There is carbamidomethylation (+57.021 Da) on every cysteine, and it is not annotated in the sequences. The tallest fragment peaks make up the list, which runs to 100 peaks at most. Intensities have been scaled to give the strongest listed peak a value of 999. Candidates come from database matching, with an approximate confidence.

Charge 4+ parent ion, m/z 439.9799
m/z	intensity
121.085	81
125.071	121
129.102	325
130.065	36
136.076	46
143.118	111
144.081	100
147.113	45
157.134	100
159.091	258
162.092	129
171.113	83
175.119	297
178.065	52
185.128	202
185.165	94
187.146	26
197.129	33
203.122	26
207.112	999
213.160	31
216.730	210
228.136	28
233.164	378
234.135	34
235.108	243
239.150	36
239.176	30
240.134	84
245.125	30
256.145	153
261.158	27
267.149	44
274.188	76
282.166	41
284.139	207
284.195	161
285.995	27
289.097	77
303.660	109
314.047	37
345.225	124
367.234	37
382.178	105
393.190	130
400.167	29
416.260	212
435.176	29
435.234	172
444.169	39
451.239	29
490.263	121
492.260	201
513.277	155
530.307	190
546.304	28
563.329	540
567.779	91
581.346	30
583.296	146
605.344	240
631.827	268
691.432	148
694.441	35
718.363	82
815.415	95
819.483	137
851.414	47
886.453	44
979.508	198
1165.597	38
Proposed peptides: {"SFFIPWCQKPYRK": 0.99}
Modified residues: only the fixed ones; Monoisotopic mass: 1755.8919 Da; Precursor error: -0.8 ppm; Bonds covered: 9 of 12; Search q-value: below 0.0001; Protein's organism: Streptococcus mutans
Peak identities: 129.102 is y1-H2O+, 136.076 is immonium Y, 147.113 is y1+, 159.091 is immonium W, 207.112 is a2+, 235.108 is b2+, 282.166 is y4++, 382.178 is b3+, 444.169 is int. PWC, 490.263 is y7++, 546.304 is y4-NH3+, 563.329 is y4+, 583.296 is y8++, 631.827 is y9++, 691.432 is y5+, 819.483 is y6+, 979.508 is y7+, 1165.597 is y8+

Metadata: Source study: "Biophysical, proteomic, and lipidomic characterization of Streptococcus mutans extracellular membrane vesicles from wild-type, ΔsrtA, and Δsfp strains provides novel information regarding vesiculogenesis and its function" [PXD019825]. Species sampled: Streptococcus mutans serotype C. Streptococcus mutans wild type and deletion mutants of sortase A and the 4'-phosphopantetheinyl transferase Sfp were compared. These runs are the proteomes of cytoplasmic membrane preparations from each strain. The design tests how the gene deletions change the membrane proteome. The sample: material: cytoplasmic membrane; medium: Terleckyj defined medium; genotype: wild type. Enzyme used for proteolysis: trypsin. The measurements were made on Q Exactive HF.